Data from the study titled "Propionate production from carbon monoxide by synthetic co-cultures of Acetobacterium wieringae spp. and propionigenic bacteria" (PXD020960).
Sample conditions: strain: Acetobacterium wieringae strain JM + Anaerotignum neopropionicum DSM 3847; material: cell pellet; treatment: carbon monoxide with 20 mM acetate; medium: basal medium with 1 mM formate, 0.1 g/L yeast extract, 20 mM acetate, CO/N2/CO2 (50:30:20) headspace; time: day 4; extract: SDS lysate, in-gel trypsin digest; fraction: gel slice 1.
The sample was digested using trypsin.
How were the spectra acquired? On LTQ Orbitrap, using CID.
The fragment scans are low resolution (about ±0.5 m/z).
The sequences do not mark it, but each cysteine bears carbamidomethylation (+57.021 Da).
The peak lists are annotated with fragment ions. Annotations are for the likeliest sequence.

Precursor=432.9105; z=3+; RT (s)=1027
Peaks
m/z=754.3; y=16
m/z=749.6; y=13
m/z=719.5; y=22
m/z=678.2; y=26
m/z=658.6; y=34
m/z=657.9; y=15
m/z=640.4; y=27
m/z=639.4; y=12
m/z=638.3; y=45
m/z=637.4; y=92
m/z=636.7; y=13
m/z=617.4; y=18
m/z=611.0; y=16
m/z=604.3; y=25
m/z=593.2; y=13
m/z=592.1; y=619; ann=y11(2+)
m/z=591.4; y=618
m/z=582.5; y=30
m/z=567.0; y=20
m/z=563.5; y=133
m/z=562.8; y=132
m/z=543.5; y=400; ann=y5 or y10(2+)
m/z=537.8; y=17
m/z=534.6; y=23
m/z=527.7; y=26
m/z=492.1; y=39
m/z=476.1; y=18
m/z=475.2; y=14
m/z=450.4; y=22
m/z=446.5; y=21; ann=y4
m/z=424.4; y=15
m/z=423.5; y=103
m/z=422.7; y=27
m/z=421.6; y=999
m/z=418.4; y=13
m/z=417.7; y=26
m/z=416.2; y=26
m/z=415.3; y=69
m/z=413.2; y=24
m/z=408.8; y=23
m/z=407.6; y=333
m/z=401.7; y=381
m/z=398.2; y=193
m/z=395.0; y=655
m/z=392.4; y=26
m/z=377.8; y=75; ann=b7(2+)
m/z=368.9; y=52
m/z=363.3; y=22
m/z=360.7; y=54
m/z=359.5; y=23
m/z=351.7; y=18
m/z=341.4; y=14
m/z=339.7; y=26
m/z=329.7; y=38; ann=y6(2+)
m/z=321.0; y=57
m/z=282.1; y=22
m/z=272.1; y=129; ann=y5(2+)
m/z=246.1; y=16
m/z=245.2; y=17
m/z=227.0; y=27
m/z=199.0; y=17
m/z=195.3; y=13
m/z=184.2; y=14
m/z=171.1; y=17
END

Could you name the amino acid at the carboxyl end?
K (lysine).

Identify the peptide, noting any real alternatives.
NPGKLEDPSIVK
Confidence: 99%
Competing matches: -

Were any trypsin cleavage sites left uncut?
The number of missed sites is 1: after K4.

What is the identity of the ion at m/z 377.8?
m/z 377.8 corresponds to b7(2+), i.e. the first 7 residues (NPGKLED), charge 2+.

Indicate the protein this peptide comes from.
RimK family alpha-L-glutamate ligase (FXB42_08170, A0A5D0WNR7, Acetobacterium wieringae), residues 8 to 19; the same sequence is also encoded elsewhere (other genes: 1).

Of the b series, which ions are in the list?
b7.